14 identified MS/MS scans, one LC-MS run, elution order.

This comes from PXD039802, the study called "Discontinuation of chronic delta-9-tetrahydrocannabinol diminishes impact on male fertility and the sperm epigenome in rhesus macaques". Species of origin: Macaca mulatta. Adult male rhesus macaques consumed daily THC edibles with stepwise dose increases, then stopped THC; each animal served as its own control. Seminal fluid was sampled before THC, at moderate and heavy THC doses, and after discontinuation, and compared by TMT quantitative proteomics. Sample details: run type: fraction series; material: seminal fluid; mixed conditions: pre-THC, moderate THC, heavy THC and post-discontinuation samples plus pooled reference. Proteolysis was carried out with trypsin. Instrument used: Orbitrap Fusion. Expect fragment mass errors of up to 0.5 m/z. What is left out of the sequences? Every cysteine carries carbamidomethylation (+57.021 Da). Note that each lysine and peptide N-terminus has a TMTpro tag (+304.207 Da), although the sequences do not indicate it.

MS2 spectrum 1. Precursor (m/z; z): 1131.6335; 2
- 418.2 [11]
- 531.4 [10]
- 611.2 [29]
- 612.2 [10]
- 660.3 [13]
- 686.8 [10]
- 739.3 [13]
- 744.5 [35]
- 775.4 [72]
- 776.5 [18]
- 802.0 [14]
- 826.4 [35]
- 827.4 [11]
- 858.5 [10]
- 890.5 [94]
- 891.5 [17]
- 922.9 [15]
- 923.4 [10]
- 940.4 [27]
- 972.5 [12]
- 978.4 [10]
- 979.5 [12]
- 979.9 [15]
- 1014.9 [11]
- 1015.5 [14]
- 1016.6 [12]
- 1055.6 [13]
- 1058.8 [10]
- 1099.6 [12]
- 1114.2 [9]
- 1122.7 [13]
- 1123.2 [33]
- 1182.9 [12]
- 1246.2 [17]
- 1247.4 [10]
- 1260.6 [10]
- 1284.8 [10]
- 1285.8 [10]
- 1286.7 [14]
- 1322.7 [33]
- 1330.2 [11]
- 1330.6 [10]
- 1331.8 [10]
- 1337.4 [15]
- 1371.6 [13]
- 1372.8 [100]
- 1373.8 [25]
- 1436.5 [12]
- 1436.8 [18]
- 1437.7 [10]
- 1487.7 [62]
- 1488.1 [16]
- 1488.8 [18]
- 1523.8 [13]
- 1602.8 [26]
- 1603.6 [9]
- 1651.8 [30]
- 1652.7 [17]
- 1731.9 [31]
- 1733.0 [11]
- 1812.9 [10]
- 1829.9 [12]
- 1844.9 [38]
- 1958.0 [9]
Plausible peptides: {"LIEDDKNSQCK": "99%"}
Identified fragments:
mz,ion
418.2,b1
531.4,b2
611.2,y2
612.2,y2 isotope
660.3,b3
686.8,y6^2
739.3,y3
744.5,y7^2
775.4,b4
776.5,b4 isotope
802.0,y8^2
826.4,y4
827.4,y4 isotope
890.5,b5
891.5,b5 isotope
922.9,y10^2
940.4,y5
1122.7,prec-H2O^2
1322.7,b6
1372.8,y6
1373.8,y6 isotope
1436.8,b7
1437.7,b7 isotope
1487.7,y7
1523.8,b8
1602.8,y8
1651.8,b9
1652.7,b9 isotope
1731.9,y9
1733.0,y9 isotope
1844.9,y10

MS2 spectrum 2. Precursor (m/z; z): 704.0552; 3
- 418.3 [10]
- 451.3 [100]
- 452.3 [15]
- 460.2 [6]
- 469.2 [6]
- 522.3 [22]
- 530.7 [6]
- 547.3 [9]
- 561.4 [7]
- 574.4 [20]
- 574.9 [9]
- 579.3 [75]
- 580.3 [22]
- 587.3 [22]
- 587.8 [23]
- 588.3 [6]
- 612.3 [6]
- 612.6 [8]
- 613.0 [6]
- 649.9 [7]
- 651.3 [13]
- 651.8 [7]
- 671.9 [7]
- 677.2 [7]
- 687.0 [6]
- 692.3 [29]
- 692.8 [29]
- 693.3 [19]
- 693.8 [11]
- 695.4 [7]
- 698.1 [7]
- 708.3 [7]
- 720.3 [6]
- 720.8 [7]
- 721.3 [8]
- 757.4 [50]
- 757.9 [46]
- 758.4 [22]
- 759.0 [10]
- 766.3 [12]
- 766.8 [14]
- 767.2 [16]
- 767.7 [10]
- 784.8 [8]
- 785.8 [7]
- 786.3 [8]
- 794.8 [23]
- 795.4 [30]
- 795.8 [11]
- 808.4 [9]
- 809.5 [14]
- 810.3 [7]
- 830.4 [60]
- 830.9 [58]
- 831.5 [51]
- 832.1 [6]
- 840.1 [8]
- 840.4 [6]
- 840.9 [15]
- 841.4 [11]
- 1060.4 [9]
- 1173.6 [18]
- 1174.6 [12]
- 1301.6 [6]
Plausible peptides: {"LGPACEQIQTEGAK": "99%"}
Identified fragments:
mz,ion
418.3,b1
451.3,y1
452.3,y1 isotope
469.2,y6^2
522.3,y2
530.7,b7^2
561.4,y3-H2O
579.3,y3
580.3,y3 isotope
587.8,b8^2
651.3,b9^2
698.1,prec-H2O^3
708.3,y4
757.4,b11-H2O^2
766.8,b11^2
795.4,b12^2
809.5,y5
810.3,y5 isotope
830.4,b13^2
1060.4,b7
1173.6,b8
1174.6,b8 isotope
1301.6,b9

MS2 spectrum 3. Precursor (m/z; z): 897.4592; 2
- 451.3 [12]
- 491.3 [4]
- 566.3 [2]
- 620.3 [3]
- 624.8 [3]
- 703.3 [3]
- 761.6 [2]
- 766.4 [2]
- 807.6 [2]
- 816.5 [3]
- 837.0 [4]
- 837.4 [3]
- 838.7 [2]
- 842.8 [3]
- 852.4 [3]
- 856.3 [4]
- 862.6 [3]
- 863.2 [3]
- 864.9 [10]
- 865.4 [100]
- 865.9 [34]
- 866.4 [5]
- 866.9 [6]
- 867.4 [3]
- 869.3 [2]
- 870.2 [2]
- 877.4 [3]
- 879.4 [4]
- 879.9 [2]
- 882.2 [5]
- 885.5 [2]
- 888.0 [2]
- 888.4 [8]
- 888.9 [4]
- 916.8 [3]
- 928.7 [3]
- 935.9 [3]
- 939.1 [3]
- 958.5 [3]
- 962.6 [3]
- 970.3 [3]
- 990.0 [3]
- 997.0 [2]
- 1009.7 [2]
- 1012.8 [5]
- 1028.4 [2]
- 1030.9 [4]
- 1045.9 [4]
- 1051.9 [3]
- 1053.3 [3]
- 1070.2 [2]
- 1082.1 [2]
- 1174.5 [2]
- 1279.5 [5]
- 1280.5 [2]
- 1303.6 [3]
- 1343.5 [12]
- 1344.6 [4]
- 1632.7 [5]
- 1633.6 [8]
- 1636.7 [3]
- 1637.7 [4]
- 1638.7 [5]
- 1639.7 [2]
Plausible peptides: {"WEM[Oxidation]CTSIDK": "90%"}
Identified fragments:
mz,ion
451.3,y1
491.3,b1
566.3,y2
620.3,b2
766.4,y4
1028.4,b5
1174.5,y7
1303.6,y8
1343.5,b8
1344.6,b8 isotope

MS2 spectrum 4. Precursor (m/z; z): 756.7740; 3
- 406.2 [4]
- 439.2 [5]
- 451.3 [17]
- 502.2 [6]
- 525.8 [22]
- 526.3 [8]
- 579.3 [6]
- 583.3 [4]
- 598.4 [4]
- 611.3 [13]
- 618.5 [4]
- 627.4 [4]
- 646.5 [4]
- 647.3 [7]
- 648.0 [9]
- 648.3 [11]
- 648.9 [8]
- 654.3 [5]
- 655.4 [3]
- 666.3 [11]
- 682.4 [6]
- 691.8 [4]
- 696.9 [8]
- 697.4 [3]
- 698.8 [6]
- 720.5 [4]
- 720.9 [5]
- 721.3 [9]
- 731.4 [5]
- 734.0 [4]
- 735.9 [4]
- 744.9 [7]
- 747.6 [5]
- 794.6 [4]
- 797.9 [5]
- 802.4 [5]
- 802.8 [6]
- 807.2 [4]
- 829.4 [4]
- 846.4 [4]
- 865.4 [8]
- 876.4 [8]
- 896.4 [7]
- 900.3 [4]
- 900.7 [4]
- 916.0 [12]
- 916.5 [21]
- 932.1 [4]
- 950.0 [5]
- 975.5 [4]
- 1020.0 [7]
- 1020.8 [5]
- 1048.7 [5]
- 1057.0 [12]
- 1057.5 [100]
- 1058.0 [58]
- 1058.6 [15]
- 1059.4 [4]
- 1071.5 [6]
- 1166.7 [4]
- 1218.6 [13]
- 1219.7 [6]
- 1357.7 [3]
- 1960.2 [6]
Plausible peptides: {"TIVEEVQDGKVISSR": "90%"}
Identified fragments:
mz,ion
406.2,b1
525.8,y7^2
583.3,y8^2
618.5,b3
647.3,y9^2
696.9,y10^2
747.6,b4
876.4,b5
932.1,y14^2
975.5,b6
1218.6,b8
1219.7,b8 isotope

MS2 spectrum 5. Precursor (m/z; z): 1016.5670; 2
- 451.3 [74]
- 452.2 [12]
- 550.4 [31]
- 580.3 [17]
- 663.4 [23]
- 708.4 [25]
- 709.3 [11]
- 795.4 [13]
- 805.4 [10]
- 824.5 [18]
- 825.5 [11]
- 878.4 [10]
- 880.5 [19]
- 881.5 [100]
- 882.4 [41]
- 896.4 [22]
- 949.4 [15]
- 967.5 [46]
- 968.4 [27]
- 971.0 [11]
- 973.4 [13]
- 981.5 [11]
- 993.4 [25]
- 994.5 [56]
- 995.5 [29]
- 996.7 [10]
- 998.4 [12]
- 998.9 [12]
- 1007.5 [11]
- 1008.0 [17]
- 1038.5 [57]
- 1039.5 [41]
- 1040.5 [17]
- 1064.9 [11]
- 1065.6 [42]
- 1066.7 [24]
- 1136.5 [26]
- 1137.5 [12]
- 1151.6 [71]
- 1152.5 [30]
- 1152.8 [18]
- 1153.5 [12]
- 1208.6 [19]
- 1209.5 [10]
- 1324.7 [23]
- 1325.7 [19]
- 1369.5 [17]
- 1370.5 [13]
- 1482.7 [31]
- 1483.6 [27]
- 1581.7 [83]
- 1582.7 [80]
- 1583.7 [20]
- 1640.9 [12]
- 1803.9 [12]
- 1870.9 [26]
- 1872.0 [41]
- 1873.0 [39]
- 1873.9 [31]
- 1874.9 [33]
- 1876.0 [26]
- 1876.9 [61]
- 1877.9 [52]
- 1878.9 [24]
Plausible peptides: {"STSESTAALGCLVK": "99%"}
Identified fragments:
mz,ion
451.3,y1
452.2,y1 isotope
550.4,y2
580.3,b3
663.4,y3
709.3,b4
805.4,y4-H2O
880.5,y5
993.4,y6
1007.5,prec-H2O^2
1369.5,b11
1370.5,b11 isotope
1482.7,b12
1483.6,b12 isotope
1581.7,b13
1582.7,b13 isotope
1640.9,y13

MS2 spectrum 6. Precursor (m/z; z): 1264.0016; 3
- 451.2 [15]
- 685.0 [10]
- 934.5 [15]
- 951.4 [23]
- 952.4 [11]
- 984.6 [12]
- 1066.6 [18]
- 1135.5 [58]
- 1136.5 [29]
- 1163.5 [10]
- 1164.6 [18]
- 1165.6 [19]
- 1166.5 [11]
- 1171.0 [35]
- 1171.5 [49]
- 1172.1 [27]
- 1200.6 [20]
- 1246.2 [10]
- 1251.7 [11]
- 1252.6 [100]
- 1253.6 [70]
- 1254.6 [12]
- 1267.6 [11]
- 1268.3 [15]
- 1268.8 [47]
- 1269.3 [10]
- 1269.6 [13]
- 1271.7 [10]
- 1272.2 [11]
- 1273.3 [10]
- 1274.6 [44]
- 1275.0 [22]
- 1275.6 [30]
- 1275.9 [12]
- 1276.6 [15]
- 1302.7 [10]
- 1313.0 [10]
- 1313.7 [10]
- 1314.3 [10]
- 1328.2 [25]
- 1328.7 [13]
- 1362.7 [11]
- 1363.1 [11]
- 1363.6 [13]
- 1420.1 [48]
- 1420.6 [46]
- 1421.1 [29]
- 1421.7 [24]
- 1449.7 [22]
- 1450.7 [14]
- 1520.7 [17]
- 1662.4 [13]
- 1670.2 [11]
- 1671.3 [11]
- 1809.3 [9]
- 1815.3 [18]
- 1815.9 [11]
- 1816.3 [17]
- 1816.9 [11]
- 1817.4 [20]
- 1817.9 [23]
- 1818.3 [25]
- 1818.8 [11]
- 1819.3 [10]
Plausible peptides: {"WERPFDVEATKEEDFHVDQATTVK": "90%"}
Identified fragments:
mz,ion
451.2,y1
934.5,y6-NH3
951.4,y6
952.4,y6 isotope
984.6,b11^2
1066.6,y7
1135.5,b6
1136.5,b6 isotope
1165.6,y8
1166.5,y8 isotope
1171.5,b14^2
1302.7,y9
1313.0,b16^2
1328.2,y18^2
1363.1,b17^2
1363.6,b8
1420.1,b18^2
1449.7,y10
1450.7,y10 isotope
1670.2,b23^2

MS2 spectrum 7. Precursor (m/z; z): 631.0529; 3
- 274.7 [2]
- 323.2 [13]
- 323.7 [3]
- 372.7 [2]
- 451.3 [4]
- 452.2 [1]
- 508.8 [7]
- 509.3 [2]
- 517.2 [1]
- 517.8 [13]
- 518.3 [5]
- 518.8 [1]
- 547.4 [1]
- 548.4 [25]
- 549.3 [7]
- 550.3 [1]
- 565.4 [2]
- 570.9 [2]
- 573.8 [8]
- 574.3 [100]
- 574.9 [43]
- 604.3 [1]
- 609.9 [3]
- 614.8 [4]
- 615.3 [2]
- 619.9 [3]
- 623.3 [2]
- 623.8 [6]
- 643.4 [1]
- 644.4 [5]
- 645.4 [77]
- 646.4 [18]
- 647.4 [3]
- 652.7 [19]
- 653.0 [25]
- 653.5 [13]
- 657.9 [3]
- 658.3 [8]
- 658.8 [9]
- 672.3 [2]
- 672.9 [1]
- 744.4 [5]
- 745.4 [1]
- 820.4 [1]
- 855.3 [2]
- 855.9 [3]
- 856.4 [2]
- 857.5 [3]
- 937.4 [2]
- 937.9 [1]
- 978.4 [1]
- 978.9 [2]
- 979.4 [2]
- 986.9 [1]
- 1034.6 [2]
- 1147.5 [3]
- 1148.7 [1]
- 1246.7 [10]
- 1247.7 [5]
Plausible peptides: {"ADLSETIIVPPK": "99%"}
Identified fragments:
mz,ion
274.7,y2^2
323.2,y3^2
451.3,y1
452.2,y1 isotope
508.8,b7-H2O^2
517.8,b7^2
548.4,y2
549.3,y2 isotope
565.4,b8-H2O^2
574.3,b8^2
614.8,b9-H2O^2
623.8,b9^2
644.4,y9^2
645.4,y3
646.4,y3 isotope
744.4,y4
745.4,y4 isotope
857.5,y5
1034.6,b7
1147.5,b8
1148.7,b8 isotope
1246.7,b9
1247.7,b9 isotope

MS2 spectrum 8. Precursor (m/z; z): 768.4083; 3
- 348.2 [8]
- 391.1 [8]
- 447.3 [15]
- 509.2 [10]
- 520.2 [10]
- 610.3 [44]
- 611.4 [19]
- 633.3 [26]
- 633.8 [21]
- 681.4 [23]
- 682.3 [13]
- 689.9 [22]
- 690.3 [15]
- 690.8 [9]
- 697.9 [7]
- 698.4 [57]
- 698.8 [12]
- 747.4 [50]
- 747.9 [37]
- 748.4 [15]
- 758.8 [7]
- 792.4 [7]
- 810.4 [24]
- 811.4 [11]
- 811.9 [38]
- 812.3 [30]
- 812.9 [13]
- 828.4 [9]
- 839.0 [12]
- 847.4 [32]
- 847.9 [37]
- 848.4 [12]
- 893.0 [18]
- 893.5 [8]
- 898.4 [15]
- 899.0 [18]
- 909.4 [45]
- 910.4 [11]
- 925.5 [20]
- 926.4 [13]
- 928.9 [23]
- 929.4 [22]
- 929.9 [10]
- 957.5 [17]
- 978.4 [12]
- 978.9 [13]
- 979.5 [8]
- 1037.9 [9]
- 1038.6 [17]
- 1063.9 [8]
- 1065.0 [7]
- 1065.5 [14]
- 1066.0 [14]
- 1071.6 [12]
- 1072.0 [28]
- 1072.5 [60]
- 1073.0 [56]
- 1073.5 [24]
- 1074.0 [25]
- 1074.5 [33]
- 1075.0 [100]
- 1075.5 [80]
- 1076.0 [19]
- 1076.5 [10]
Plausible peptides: {"LTDFGAARELDDDEK": "90%"}
Identified fragments:
mz,ion
348.2,y3^2
391.1,b4^2
633.3,b9^2
689.9,b10^2
697.9,y9^2
747.4,b11^2
792.4,y4-H2O
810.4,y4
811.4,y4 isotope
893.0,y13^2
909.4,b6
910.4,b6 isotope
925.5,y5
926.4,y5 isotope
1038.6,y6

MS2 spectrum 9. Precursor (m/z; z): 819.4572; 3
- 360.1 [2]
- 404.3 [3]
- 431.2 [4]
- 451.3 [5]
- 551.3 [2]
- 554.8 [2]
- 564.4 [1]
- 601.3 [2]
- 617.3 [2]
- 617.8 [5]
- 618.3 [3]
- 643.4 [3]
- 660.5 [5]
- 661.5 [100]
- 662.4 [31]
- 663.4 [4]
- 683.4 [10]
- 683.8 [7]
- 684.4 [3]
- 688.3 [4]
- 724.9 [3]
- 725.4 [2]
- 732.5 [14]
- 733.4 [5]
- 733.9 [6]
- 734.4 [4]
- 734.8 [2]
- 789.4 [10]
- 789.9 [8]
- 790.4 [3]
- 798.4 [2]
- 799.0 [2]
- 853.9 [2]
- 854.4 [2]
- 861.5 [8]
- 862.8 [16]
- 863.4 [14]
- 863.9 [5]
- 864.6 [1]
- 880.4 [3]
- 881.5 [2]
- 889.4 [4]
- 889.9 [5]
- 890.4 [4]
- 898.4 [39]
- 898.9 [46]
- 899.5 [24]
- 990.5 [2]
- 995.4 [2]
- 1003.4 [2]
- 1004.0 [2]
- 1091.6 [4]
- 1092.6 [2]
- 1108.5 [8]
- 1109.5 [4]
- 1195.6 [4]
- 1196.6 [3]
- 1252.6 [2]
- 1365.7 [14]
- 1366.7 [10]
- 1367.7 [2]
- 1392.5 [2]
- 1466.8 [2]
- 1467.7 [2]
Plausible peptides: {"VFSNGADLSGITEEAPLK": "99%"}
Identified fragments:
mz,ion
404.3,b1
451.3,y1
551.3,b2
564.4,y2
617.8,b10-H2O^2
643.4,y3-H2O
661.5,y3
662.4,y3 isotope
683.4,b11^2
724.9,b12-H2O^2
732.5,y4
733.4,y4 isotope
733.9,b12^2
789.4,y12^2 or b13-H2O^2
853.9,b14-H2O^2
861.5,y5
862.8,b14^2
880.4,b6
881.5,b6 isotope
889.4,b15-H2O^2
898.9,b15^2
990.5,y6
995.4,b7
1108.5,b8
1109.5,b8 isotope
1195.6,b9
1196.6,b9 isotope
1252.6,b10
1365.7,b11
1366.7,b11 isotope
1466.8,b12
1467.7,b12 isotope

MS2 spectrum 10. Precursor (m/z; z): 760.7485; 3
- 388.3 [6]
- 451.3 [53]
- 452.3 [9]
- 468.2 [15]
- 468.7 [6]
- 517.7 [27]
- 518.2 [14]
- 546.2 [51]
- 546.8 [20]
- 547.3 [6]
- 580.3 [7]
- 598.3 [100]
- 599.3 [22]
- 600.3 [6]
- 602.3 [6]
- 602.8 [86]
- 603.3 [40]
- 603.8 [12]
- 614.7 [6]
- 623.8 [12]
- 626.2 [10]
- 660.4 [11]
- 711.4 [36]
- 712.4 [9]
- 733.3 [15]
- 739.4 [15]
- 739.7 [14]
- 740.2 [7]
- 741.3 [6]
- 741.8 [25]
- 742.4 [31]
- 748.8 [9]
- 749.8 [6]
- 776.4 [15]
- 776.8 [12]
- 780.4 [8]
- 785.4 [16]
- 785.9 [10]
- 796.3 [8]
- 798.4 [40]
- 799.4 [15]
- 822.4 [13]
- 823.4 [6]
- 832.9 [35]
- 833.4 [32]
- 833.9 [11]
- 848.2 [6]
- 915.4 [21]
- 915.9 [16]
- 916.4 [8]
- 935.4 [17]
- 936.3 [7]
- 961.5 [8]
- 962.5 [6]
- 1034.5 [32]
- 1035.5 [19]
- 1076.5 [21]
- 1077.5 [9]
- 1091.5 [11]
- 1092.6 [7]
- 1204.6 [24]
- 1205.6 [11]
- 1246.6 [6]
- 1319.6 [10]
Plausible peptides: {"SSVDELVGIDYSLM[Oxidation]K": "99%"}
Identified fragments:
mz,ion
451.3,y1
452.3,y1 isotope
468.2,b6^2
517.7,b7^2
546.2,b8^2
580.3,y2-H2O
598.3,y2
599.3,y2 isotope
602.8,b9^2
614.7,y8-H2O^2
623.8,y8^2
660.4,b10^2
711.4,y3
712.4,y3 isotope
741.8,b11^2
776.4,b12-H2O^2
780.4,y4-H2O
785.4,b12^2 or y11-H2O^2
798.4,y4
799.4,y4 isotope
822.4,b5
823.4,b5 isotope
832.9,b13-H2O^2
915.4,b14^2
935.4,b6
936.3,b6 isotope
961.5,y5
962.5,y5 isotope
1034.5,b7
1035.5,b7 isotope
1076.5,y6
1077.5,y6 isotope
1091.5,b8
1092.6,b8 isotope
1204.6,b9
1205.6,b9 isotope
1246.6,y8
1319.6,b10

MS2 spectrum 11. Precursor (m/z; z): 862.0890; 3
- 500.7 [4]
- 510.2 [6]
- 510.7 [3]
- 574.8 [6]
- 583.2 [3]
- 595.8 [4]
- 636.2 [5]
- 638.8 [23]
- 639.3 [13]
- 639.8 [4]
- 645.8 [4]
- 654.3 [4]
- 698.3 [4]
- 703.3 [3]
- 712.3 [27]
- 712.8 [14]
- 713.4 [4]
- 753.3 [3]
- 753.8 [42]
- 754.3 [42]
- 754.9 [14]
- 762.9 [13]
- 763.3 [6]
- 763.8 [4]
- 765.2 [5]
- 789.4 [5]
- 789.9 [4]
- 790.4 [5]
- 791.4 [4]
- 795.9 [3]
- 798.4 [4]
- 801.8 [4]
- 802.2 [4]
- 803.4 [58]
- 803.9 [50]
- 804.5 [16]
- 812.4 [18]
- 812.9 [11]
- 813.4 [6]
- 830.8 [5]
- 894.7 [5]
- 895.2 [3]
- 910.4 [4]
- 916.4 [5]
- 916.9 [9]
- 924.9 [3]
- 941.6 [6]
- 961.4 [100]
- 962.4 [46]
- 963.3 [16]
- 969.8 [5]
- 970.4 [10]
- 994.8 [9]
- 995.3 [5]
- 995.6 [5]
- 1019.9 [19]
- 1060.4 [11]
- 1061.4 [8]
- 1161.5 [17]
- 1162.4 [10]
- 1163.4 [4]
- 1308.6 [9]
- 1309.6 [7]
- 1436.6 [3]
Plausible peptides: {"DSFHLDEQFTVPVEMMQAR": "99%"}
Identified fragments:
mz,ion
510.2,b6^2
574.8,b7^2
636.2,y5
638.8,b8^2
654.3,b3
712.3,b9^2
753.8,b10-H2O^2
762.9,b10^2
765.2,y6
803.4,b11-H2O^2
812.4,b11^2
910.4,b13^2
961.4,y8
962.4,y8 isotope
1060.4,y9
1061.4,y9 isotope
1161.5,y10
1162.4,y10 isotope
1308.6,y11
1309.6,y11 isotope
1436.6,y12

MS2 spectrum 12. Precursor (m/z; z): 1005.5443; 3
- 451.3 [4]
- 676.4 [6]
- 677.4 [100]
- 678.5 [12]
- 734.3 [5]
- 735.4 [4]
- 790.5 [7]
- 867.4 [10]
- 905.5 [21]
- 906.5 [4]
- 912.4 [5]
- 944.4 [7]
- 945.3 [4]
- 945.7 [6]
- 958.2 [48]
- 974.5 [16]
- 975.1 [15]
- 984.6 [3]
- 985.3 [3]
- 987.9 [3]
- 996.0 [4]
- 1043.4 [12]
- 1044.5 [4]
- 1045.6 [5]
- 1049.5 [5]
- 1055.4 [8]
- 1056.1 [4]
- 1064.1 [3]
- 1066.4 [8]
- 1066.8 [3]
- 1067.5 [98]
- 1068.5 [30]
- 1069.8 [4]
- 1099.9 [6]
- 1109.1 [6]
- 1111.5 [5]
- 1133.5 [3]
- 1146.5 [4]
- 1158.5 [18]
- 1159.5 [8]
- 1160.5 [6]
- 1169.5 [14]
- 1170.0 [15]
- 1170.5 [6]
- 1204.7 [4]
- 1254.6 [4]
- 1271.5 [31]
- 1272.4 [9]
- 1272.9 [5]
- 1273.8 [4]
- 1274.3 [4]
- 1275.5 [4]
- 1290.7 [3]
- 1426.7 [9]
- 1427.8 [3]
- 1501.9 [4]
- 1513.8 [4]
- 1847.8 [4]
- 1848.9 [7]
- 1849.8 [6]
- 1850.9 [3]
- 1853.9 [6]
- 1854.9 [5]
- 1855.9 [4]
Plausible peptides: {"QGYDVSIPVYSPLSAEVDLPEK": "99%"}
Identified fragments:
mz,ion
451.3,y1
677.4,y3
678.5,y3 isotope
790.5,y4
867.4,b5
905.5,y5
906.5,y5 isotope
974.5,y15^2
1049.5,b7-H2O
1055.4,b17^2
1067.5,b7
1068.5,b7 isotope
1133.5,y7
1146.5,b8-H2O
1170.0,b19^2
1204.7,y8
1426.7,b10
1427.8,b10 isotope
1501.9,y11
1513.8,b11

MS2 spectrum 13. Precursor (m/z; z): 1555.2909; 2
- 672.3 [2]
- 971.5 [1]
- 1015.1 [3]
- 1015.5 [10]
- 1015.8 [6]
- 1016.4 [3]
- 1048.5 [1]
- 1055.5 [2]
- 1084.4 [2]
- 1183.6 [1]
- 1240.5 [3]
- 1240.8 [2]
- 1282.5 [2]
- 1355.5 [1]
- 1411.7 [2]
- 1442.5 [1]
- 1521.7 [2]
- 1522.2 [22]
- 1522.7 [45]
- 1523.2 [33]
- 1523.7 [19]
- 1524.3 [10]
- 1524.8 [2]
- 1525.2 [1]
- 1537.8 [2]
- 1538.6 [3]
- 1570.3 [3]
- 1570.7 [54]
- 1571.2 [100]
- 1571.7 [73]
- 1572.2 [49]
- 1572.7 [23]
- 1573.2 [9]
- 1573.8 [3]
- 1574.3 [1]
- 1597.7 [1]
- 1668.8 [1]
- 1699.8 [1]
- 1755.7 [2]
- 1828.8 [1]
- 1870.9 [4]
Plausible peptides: {"GFYPSDIVVEWASNGQPENTYK": "90%"}
Identified fragments:
mz,ion
672.3,b3
971.5,b6
1055.5,y6
1240.5,y8
1411.7,b10
1668.8,b12

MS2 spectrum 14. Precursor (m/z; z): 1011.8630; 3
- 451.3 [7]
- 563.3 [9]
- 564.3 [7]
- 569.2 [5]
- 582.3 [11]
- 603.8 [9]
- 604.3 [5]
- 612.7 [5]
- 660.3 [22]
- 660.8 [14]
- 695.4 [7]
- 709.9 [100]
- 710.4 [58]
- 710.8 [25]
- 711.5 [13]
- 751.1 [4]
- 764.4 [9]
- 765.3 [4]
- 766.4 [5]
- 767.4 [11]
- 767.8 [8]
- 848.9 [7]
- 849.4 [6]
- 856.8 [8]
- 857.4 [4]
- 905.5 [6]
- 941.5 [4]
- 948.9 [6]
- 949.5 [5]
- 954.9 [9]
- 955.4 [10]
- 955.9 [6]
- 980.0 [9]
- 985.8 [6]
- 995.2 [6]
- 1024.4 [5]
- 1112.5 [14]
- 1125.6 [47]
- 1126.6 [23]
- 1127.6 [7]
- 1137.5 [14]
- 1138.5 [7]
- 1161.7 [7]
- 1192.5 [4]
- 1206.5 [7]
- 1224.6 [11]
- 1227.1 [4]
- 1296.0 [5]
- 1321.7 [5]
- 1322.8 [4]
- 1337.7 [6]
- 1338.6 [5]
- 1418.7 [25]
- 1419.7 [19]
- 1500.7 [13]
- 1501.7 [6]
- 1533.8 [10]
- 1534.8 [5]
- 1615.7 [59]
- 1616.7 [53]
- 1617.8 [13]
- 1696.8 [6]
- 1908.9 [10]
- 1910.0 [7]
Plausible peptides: {"SQEDPYLSIYDPPVPDFAIMK": "99%"}
Identified fragments:
mz,ion
451.3,y1
563.3,y7^2
582.3,y2
695.4,y3
709.9,y10^2
764.4,b4
765.3,b4 isotope
766.4,y4
767.4,y11^2
848.9,y12^2
856.8,b12^2
948.9,y14^2
955.4,b14^2
1024.4,b6
1125.6,y7
1126.6,y7 isotope
1137.5,b7
1138.5,b7 isotope
1206.5,b8-H2O
1224.6,b8 or y8
1227.1,b19^2
1337.7,b9
1338.6,b9 isotope
1418.7,y10
1419.7,y10 isotope
1500.7,b10
1501.7,b10 isotope
1533.8,y11
1534.8,y11 isotope
1615.7,b11
1616.7,b11 isotope
1696.8,y12
1908.9,b14
1910.0,b14 isotope